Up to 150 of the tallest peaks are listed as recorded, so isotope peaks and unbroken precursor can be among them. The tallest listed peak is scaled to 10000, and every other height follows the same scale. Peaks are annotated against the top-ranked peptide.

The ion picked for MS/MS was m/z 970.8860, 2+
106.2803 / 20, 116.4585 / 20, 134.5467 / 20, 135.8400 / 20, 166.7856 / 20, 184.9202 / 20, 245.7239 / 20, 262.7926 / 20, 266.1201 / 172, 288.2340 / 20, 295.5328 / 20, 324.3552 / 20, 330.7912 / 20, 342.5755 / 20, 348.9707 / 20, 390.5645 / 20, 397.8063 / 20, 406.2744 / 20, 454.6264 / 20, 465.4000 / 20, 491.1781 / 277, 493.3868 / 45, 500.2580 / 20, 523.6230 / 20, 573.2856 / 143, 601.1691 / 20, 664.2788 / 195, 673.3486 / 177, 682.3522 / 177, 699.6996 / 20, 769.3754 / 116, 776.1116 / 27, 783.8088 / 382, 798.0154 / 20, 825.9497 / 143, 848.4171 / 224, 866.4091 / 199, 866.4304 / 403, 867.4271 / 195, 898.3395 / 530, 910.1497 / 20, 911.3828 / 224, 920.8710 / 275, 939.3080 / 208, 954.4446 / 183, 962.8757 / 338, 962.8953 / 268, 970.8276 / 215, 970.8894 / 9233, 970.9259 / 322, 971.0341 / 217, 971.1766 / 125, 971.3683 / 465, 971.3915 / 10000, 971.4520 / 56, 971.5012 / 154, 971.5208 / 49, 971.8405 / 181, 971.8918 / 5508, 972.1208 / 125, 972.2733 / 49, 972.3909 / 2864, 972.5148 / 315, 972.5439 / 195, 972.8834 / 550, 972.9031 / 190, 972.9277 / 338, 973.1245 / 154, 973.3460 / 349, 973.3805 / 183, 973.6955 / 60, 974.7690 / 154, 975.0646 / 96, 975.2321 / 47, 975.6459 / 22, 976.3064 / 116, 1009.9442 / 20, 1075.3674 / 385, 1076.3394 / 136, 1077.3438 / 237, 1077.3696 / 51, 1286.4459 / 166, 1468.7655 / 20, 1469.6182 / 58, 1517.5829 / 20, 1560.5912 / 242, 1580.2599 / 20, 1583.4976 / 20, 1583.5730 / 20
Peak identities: {"769.3754": "y6", "783.8088": "y12²⁺", "848.4171": "y7-H2O", "866.4304": "y7", "867.4271": "y7 13C", "970.8894": "precursor²⁺", "1075.3674": "b9", "1560.5912": "b13-H2O"}
Suggested sequence: GETSC[Carbamidomethyl]HQC[Carbamidomethyl]DPDKYSEK
Reliability: 0.60
Measured neutral mass: 1939.757 Da

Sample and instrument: The sample was sourced from Homo sapiens. Recorded for this sample: material: esophagogastric junction tissue. The sample was digested using trypsin. The measurements were made on autoflex.